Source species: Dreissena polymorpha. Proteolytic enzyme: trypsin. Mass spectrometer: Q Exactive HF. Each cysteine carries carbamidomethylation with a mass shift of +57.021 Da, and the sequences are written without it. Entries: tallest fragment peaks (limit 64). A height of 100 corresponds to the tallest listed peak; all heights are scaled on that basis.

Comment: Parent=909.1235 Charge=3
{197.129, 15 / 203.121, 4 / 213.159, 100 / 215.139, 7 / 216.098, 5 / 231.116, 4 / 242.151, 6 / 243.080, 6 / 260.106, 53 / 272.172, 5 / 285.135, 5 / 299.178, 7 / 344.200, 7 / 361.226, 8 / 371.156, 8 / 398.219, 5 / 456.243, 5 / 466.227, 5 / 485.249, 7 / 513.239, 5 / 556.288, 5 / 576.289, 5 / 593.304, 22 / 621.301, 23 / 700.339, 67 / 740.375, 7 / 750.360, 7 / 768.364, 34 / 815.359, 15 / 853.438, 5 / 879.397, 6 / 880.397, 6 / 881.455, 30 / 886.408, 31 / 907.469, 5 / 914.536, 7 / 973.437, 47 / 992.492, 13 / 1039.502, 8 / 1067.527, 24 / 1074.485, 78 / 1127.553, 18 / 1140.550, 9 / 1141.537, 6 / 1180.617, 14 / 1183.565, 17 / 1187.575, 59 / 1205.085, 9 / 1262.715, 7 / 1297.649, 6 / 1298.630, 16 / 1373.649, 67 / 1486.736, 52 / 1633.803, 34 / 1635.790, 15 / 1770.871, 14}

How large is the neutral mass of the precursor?
In daltons, 2724.349, from (m/z − 1.00728) × 3.

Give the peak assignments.
y3 485.249 | y5 700.339 | y6 815.359 | y7 886.408 | y8 973.437 | y9 1074.485 | y10 1187.575 | y11 1373.649 | y12 1486.736 | y13 1633.803 | y14 1770.871 | y19 2+ 1127.553 | b2 213.159 | b3 344.200 | int TL-H2O 197.129 | int VM-CO 203.121 | int TL 215.139 | int SQ 216.098 | int VM 231.116 | int MQ 260.106 | int HF 285.135 | int PDGT 371.156 | int LHF 398.219 | int PDGTLH 621.301

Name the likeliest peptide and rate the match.
LVMQPDGTLHFLWLTSADSQYFR (prob. 99%)

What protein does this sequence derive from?
Ig-like domain-containing protein (DPMN_071256, A0A9D3Z289), residues 183 to 205.

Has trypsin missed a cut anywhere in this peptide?
None present.